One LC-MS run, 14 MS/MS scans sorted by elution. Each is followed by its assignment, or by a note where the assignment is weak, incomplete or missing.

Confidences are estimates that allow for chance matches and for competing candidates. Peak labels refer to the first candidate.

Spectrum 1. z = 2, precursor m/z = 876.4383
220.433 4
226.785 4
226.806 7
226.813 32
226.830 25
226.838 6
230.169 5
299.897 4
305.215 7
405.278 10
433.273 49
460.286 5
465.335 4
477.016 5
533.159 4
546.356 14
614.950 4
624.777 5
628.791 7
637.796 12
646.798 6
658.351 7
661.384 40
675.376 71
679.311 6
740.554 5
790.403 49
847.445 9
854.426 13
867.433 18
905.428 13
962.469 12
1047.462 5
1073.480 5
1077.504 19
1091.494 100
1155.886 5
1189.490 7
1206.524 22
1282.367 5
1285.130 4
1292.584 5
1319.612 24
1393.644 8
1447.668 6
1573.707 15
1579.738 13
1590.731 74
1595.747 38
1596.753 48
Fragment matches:
1091.494  y(10)
675.376  y(6)
790.403  y(7)
433.273  b(1)
661.384  b(3)
1319.612  y(12)
1206.524  y(11)
1077.504  b(7)
867.433  prec-H2O 2+
546.356  b(2)
905.428  y(8)
962.469  b(6)
405.278  a(1)
847.445  b(5)
1393.644  b(10)
305.215  intact tag
1189.490  y(11)-NH3
658.351  y(6)-NH3
1073.480  y(10)-H2O
460.286  y(4)
1292.584  b(9)
Candidate sequences: {"[+304.2071]-QLDGEDDNTTIAR": 0.99}
Elemental formula: C65[13C]7H119N19[15N]2O29 | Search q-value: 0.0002 | Residues the ladder does not order: G4-E5, N8-T9, I11-R13

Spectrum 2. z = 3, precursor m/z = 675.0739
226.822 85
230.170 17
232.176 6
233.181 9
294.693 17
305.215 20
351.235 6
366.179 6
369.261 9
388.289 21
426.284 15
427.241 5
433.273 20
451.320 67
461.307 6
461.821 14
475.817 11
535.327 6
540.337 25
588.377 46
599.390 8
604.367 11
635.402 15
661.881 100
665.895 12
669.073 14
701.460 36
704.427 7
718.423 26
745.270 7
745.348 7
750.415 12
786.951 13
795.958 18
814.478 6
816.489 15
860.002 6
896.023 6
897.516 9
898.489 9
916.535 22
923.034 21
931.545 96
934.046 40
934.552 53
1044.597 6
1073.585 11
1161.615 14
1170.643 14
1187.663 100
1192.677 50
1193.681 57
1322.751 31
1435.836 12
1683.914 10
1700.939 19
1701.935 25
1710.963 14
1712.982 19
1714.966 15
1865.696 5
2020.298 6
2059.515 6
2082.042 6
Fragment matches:
661.881  b(6) 2+
451.320  y(1)
588.377  y(2)
701.460  y(3)
1322.751  b(6)
718.423  b(7) 2+
540.337  b(4) 2+
305.215  intact tag
294.693  y(2) 2+
816.489  y(4)
426.284  b(2) 2+
669.073  prec-H2O 3+
786.951  b(8) 2+
1435.836  b(7)
475.817  b(3) 2+
1073.585  y(6)
604.367  b(5) 2+
369.261  b(1) 2+
351.235  y(3) 2+
366.179  internal DIH
Candidate sequences: {"[+304.2071]-K[+304.2071]NVEQDIHK[+304.2071]": 0.99}
Elemental formula: C71[13C]21H154N18[15N]6O25 | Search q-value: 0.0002 | Residues the ladder does not order: none

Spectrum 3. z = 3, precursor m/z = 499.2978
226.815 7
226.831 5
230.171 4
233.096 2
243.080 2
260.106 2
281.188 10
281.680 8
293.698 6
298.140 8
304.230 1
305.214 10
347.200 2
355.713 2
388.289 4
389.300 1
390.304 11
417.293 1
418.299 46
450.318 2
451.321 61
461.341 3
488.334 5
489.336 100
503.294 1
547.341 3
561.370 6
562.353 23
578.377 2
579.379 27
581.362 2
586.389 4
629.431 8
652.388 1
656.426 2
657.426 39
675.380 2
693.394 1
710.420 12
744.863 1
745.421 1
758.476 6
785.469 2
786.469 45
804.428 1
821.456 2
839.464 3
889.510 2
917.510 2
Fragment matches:
489.336  b(2)
451.321  y(1)
418.299  b(1)
786.469  b(5)
657.426  b(4)
579.379  y(2)
562.353  y(2)-NH3
710.420  y(3)
390.304  a(1)
305.214  intact tag
629.431  a(4)
281.680  y(2)-NH3 2+
298.140  internal PAE
758.476  a(5)
561.370  y(2)-H2O
586.389  b(3)
839.464  y(4)
461.341  a(2)
260.106  internal MQ
917.510  b(6)
821.456  y(4)-H2O
355.713  y(3) 2+
347.200  y(3)-NH3 2+
889.510  a(6)
693.394  y(3)-NH3
Candidate sequences: {"[+304.2071]-IAPAEMQK[+304.2071]": 0.99}
Elemental formula: C54[13C]14H116N12[15N]4O18S | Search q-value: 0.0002 | Residues the ladder does not order: none

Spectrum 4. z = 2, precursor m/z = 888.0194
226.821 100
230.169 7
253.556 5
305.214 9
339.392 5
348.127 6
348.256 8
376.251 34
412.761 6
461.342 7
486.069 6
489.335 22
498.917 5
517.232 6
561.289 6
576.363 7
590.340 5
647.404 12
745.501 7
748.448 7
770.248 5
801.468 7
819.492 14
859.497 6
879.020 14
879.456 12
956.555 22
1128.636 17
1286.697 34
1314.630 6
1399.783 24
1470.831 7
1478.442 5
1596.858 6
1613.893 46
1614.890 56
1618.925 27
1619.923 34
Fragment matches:
1286.697  y(13)
376.251  b(1)
1399.783  y(14)
956.555  y(9)
489.335  b(2)
1128.636  y(11)
879.020  prec-H2O 2+
819.492  b(6)
647.404  b(4)
305.214  intact tag
348.256  a(1)
576.363  b(3)
1470.831  b(13)-NH3
748.448  b(5)
461.342  a(2)
801.468  b(6)-H2O
859.497  y(8)
Candidate sequences: {"[+304.2071]-AISATAPTTAGQLLR": 0.99}
Elemental formula: C71[13C]7H136N20[15N]2O24 | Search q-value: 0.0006 | Residues the ladder does not order: T8-R15

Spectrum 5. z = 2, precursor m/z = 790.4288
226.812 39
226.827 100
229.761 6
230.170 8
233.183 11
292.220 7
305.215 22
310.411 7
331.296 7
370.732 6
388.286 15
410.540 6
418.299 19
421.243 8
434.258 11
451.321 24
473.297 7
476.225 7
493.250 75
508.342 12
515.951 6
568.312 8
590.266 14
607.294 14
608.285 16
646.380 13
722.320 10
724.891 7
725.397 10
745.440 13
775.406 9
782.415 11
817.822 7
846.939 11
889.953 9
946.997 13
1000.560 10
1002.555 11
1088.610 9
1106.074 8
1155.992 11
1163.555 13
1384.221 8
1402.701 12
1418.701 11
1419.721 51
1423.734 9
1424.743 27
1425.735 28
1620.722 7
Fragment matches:
305.215  intact tag
418.299  b(1)
608.285  y(5)
590.266  y(5)-H2O
646.380  b(3)
745.440  b(4)
722.320  y(6)
476.225  y(4)-H2O
Candidate sequences: {"[+304.2071]-LNNVLNNDFGR": 0.75, "[+304.2071]-LNNVLNDNFGR": 0.15}
Two adjacent residues could be the other way round.

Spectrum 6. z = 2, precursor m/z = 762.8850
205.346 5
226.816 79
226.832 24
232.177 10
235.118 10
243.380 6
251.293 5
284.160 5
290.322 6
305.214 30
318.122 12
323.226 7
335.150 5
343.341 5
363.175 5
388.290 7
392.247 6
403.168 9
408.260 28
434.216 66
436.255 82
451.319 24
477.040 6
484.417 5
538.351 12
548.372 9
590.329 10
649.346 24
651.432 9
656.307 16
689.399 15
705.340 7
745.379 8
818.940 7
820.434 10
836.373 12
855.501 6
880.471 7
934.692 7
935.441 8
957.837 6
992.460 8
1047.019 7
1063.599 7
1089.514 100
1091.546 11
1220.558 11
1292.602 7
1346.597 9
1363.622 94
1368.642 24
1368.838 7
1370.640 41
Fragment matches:
1089.514  y(10)
436.255  b(1)
434.216  y(3)
305.214  intact tag
408.260  a(1)
689.399  b(4)
318.122  y(2)-NH3
836.373  y(7)
1091.546  b(8)
820.434  b(5)
590.329  b(3)
935.441  y(8)
992.460  y(9)
705.340  y(6)
335.150  y(2)
Candidate sequences: {"[+304.2071]-MPGVMGVDVC[+57.0215]R": 0.99}
Elemental formula: C57[13C]7H110N16[15N]2O18S3 | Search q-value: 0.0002 | Residues the ladder does not order: G6-D8, C10-R11

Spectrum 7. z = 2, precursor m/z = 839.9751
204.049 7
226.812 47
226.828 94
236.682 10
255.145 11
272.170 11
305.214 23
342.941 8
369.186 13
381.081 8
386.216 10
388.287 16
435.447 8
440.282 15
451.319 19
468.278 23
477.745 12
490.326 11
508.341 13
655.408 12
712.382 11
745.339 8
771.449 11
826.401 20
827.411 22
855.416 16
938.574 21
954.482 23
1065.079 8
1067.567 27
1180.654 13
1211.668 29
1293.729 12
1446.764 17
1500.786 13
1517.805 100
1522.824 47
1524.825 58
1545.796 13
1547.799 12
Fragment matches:
1211.668  y(11)
1067.567  b(7)
468.278  b(1)
954.482  b(6)
305.214  intact tag
938.574  y(8)
855.416  b(5)
440.282  a(1)
369.186  y(3)-NH3
1180.654  b(8)
1293.729  b(9)
272.170  y(2)
255.145  y(2)-NH3
386.216  y(3)
Candidate sequences: {"[+304.2071]-YGSENVLILNPR": 0.99}
Elemental formula: C69[13C]7H124N18[15N]2O22 | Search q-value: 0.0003 | Residues the ladder does not order: G2-E4, P11-R12

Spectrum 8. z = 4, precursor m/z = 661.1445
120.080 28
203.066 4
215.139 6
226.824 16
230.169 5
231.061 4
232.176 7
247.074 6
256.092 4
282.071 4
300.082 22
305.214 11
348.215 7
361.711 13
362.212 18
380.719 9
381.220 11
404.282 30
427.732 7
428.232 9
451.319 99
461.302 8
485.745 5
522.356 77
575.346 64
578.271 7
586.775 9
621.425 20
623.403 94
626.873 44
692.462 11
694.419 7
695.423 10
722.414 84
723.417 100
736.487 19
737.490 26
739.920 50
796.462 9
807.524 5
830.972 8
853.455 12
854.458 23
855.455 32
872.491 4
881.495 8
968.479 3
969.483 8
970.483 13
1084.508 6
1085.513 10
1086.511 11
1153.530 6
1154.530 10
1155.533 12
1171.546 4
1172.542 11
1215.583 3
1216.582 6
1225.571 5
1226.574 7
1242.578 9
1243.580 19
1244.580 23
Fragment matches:
451.319  y(1)
739.920  b(8) 2+
626.873  b(6) 2+
621.425  y(3)
692.462  y(4)
305.214  intact tag
695.423  y(11) 2+
796.462  b(9) 2+
881.495  b(11)-H2O 2+
830.972  b(10)-H2O 2+
Candidate sequences: {"[+304.2071]-K[+304.2071]ALDSEPELSTAVAGLK[+304.2071]": 0.90}
Elemental formula: C99[13C]21H204N22[15N]6O36 | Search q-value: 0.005 | Residues the ladder does not order: K1-E6, P7-E8, S10-V13, G15-L16
Looks chimeric with: [+304.2071]-VGNFMDDSAITAK[+304.2071] (3+), giving b(2) 461.302, y(2) 522.356, b(3) 575.346, y(3) 623.403, b(4) 722.414, y(4) 736.487, y(5) 807.524, b(5) 853.455, b(6) 968.479

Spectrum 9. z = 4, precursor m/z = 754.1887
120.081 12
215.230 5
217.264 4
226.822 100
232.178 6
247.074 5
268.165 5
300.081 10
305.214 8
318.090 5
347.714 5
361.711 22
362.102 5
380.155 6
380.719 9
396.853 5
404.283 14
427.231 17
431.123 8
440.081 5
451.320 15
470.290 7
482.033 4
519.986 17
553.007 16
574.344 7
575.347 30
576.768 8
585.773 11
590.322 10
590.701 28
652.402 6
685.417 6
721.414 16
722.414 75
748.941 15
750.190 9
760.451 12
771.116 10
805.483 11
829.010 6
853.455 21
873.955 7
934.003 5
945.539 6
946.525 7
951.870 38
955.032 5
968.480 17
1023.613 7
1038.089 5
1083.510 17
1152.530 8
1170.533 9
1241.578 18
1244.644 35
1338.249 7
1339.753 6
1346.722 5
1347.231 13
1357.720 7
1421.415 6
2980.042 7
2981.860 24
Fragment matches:
1244.644  y(11)
590.701  b(8) 3+
519.986  b(6) 3+
553.007  b(7) 3+
771.116  b(13) 3+
590.322  y(5)
305.214  intact tag
470.290  b(3) 2+
1357.720  y(12)
945.539  y(8)
829.010  b(7) 2+
1038.089  y(16) 2+
Candidate sequences: {"[+304.2071]-K[+304.2071]SDGK[+304.2071]EVIPSDELLQSLSR": 0.90}
Elemental formula: C113[13C]21H228N28[15N]6O42 | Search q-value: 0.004 | Residues the ladder does not order: K1-D3, G4-E6, P9-D11, E12-L13, Q15-R19

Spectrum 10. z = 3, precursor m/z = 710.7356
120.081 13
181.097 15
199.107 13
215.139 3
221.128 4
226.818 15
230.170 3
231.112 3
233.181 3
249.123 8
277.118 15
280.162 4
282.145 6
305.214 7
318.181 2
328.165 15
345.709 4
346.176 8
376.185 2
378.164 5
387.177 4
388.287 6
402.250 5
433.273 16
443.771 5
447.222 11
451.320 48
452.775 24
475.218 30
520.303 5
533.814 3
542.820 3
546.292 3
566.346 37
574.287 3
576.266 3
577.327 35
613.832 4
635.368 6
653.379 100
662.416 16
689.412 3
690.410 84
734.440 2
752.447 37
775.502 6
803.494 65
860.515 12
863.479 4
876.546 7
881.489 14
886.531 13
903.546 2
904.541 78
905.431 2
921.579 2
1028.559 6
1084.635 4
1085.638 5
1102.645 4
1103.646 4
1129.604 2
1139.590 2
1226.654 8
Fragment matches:
653.379  y(3)
690.410  b(4)
904.541  b(6)
803.494  b(5)
451.320  y(1)
752.447  y(4)
566.346  y(2)
577.327  b(3)
475.218  internal PTFE
433.273  b(1)
662.416  a(4)
277.118  internal FE
328.165  internal PTF-H2O
181.097  internal TP-H2O
881.489  y(5)
886.531  b(6)-H2O
120.081  F immonium
199.107  internal TP
447.222  internal TPTF
249.123  internal TF
346.176  internal PTF
1226.654  y(8)
876.546  a(6)
305.214  intact tag
635.368  y(3)-H2O
775.502  a(5)
1028.559  y(6)
520.303  b(2)
1085.638  b(8)-H2O isotope
378.164  internal TFE
1084.635  b(8)-H2O
1103.646  b(8) isotope
613.832  y(8) 2+
1102.645  b(8)
221.128  internal TF-CO
863.479  y(5)-H2O
574.287  internal PTFEV
231.112  internal TF-H2O
215.139  internal LT
1129.604  y(7)
376.185  internal FEV
734.440  y(4)-H2O
Candidate sequences: {"[+304.2071]-QSGLLTPTFEVSDK[+304.2071]": 0.99}
Elemental formula: C83[13C]14H158N18[15N]4O30 | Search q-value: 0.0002 | Residues the ladder does not order: none

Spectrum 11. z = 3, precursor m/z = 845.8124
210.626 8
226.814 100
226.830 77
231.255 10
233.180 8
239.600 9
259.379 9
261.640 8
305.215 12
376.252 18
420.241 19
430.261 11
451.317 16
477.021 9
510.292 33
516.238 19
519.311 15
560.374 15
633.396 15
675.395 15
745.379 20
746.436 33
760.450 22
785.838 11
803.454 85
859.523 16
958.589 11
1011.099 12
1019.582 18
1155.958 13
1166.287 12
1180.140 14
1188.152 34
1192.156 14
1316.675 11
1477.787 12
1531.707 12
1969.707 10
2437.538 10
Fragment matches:
510.292  y(6) 2+
760.450  b(4)
420.241  b(1)
516.238  y(4)
1019.582  y(6)
859.523  b(5)
519.311  b(2)
305.215  intact tag
958.589  b(6)
Candidate sequences: {"[+304.2071]-DVIQVVTGVSVDAK[+304.2071]PEDR": 0.90}
Elemental formula: C98[13C]14H189N25[15N]4O36 | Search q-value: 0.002 | Residues the ladder does not order: I3-Q4, T7-D12, A13-K14, P15-R18

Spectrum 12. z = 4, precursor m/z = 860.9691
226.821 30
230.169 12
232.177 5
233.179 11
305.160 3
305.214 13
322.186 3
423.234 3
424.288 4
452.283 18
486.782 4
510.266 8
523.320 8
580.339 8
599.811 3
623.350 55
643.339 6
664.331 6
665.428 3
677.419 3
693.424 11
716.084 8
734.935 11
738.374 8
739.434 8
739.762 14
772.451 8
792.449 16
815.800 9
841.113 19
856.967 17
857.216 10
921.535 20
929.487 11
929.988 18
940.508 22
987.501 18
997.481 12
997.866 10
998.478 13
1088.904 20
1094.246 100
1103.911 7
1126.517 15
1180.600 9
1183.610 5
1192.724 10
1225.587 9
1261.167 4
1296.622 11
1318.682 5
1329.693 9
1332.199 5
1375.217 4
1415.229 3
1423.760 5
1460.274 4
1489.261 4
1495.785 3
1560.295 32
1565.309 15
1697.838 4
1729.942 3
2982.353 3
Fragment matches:
623.350  y(5)
921.535  b(6)
452.283  b(1)
929.988  y(13) 2+ isotope
856.967  b(10) 2+
792.449  b(9) 2+
1126.517  y(9)
739.762  b(12) 3+ isotope
998.478  y(8) isotope
305.214  intact tag
997.481  y(8)
693.424  b(4)
1296.622  y(11)
929.487  y(13) 2+
734.935  b(8) 2+
1225.587  y(10)
580.339  b(3)
739.434  b(12) 3+
523.320  b(2)
738.374  y(6)
772.451  b(13) 3+
510.266  y(4)
424.288  a(1)
665.428  a(4)
423.234  y(3)
322.186  y(2)
677.419  b(7) 2+
305.160  y(2)-NH3
Candidate sequences: {"[+304.2071]-FAGLIDK[+304.2071]DDEK[+304.2071]AVEMQDLSTFR": 0.99}
Elemental formula: C134[13C]21H249N31[15N]6O47S | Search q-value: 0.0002 | Residues the ladder does not order: I5-D6, M15-Q16, F21-R22

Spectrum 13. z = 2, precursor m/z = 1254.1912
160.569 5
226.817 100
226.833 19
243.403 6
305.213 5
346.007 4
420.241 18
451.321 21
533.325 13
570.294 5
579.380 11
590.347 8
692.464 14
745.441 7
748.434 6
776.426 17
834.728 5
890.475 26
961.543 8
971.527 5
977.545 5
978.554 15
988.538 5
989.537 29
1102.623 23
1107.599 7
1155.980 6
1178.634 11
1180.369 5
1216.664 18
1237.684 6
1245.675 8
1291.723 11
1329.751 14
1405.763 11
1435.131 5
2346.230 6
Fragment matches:
989.537  b(6)
890.475  b(5)
1102.623  b(7)
451.321  y(1)
420.241  b(1)
1216.664  b(8)
776.426  b(4)
978.554  y(6)
692.464  y(3)
1329.751  b(9)
533.325  b(2)
1291.723  y(9)
1405.763  y(10)
579.380  y(2)
1178.634  y(8)
961.543  a(6)
590.347  b(3)
1245.675  prec-NH3 2+
1107.599  y(7)
748.434  a(4)
305.213  intact tag
971.527  b(6)-H2O
Candidate sequences: {"[+304.2071]-DLGWNVINLAEGNDLQK[+304.2071]": 0.99}
Elemental formula: C99[13C]14H181N25[15N]4O34 | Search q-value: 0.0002 | Residues the ladder does not order: G12-D14

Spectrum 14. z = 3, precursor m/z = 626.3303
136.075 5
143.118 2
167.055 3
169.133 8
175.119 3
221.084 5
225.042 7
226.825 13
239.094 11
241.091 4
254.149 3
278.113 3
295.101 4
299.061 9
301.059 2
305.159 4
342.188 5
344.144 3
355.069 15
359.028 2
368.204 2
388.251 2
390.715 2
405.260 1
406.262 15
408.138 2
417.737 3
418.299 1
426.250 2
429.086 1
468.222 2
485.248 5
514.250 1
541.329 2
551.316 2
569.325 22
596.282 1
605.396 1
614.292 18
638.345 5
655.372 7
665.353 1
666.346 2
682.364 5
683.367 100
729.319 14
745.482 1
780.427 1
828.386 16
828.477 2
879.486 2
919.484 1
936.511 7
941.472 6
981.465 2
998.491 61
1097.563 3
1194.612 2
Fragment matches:
683.367  b(3)
998.491  y(8)
569.325  b(2)
614.292  y(4)
828.386  y(6)
406.262  b(1)
729.319  y(5)
655.372  a(3)
936.511  b(6)
941.472  y(7)
136.075  Y immonium
485.248  y(3)
305.159  y(2)-NH3
278.113  internal YN
175.119  y(1)
254.149  internal PVG
1097.563  y(9)
344.144  internal VDE
879.486  b(5)
981.465  y(8)-NH3
1194.612  y(10)
468.222  y(3)-NH3
666.346  b(3)-NH3
408.138  internal DEY
541.329  a(2)
551.316  b(2)-H2O
596.282  y(4)-H2O
919.484  b(6)-NH3
665.353  b(3)-H2O
780.427  b(4)
Candidate sequences: {"[+304.2071]-TYNPVGIVDEYFR": 0.99}
Elemental formula: C81[13C]7H130N18[15N]2O25 | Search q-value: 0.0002 | Residues the ladder does not order: Y11-F12

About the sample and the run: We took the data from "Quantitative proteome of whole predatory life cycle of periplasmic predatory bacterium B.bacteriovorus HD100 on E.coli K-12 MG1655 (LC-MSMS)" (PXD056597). This one is from Bdellovibrio bacteriovorus HD100. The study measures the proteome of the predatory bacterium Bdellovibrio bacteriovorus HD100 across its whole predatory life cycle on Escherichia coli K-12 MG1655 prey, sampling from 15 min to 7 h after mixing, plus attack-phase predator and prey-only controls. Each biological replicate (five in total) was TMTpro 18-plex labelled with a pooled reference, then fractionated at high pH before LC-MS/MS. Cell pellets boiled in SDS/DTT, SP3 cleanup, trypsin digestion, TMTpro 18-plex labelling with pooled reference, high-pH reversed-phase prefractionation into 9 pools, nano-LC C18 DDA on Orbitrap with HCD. Sample conditions: strain: HD100 and K-12 MG1655; material: cell pellet; genotype: wild type; medium: Ca/HEPES buffer. Protease: trypsin. Measured on Orbitrap Fusion Lumos.